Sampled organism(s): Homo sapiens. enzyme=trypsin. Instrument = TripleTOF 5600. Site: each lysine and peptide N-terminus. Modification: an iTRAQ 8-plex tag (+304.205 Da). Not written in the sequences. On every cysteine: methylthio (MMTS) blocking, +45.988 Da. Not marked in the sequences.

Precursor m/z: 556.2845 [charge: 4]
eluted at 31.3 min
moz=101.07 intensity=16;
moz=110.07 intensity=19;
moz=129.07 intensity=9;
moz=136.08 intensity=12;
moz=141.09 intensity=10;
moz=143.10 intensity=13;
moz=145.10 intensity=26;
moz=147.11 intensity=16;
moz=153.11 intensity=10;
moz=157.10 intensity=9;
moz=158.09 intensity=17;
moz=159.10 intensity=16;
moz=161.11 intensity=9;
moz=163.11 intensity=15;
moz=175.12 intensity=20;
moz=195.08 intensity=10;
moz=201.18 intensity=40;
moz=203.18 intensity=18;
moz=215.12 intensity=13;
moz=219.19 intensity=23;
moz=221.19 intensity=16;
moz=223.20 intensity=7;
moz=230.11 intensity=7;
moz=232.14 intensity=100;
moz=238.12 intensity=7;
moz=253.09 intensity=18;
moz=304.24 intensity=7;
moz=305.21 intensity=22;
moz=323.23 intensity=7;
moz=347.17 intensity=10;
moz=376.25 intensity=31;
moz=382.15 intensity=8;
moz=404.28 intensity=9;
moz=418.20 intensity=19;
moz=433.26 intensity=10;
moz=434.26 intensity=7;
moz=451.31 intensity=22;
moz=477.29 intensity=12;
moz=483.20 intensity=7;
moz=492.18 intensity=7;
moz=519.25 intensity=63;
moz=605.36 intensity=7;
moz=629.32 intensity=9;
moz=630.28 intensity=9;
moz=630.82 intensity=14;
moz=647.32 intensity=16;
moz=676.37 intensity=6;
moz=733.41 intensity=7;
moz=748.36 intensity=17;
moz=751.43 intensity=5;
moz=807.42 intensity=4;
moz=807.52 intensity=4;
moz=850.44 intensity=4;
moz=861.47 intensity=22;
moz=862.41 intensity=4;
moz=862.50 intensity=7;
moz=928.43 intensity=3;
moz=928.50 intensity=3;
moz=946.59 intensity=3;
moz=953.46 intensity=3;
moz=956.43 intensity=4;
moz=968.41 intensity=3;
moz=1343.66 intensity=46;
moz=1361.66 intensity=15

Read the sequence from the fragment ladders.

The precursor, m/z 556.2845 with charge state 4+, has neutral mass 2221.109 Da.

The y ions, taken from the C-terminus, build up from water plus a proton (19.018):
y1 175.12: +156.10 = R
y2 232.14: +57.02 = G
y3 347.17: +115.03 = D
y4 418.20: +71.03 = A
y5 519.25: +101.05 = T
y6 647.32: +128.07 = Q
y7 748.36: +101.04 = T
Taking the last y ion from MH+ leaves 1473.76 = a gap, left open

The b series goes from the N-terminus, and its starting value is a proton (1.007):
b1 376.25: +375.24 = A with the terminal +304.21
b2 477.29: +101.04 = T
b3 605.36: +128.07 = Q
b4 733.41: +128.05 = Q
b5 861.47: +128.06 = Q
b? 1361.66: +500.19 = a gap, left open

Joining the ladders at b 1361.66 and y 748.36: 113.10 = L/I

From these steps alone: ATQQQ{500.19}LTQTADGR. L stands for leucine or isoleucine, which have the same mass.

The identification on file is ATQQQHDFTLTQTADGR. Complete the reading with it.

500.19 = HDFT (calculated 500.202)
Total: 2221.103 Da calculated, 2221.109 Da from the precursor.

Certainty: 99%
What each peak is:
m/z 232.14: y2
m/z 519.25: y5
m/z 1343.66: b9-H2O
m/z 376.25: b1
m/z 861.47: b5
m/z 305.21: intact tag
m/z 175.12: y1
m/z 110.07: immonium H
m/z 418.20: y4
m/z 253.09: int. HD
m/z 158.09: y1-NH3
m/z 748.36: y7
m/z 101.07: immonium Q
m/z 647.32: y6
m/z 1361.66: b9
m/z 630.82: b8^2+
m/z 477.29: b2
m/z 347.17: y3
m/z 630.28: y6-NH3
m/z 733.41: b4
m/z 230.11: int. TQ
m/z 605.36: b3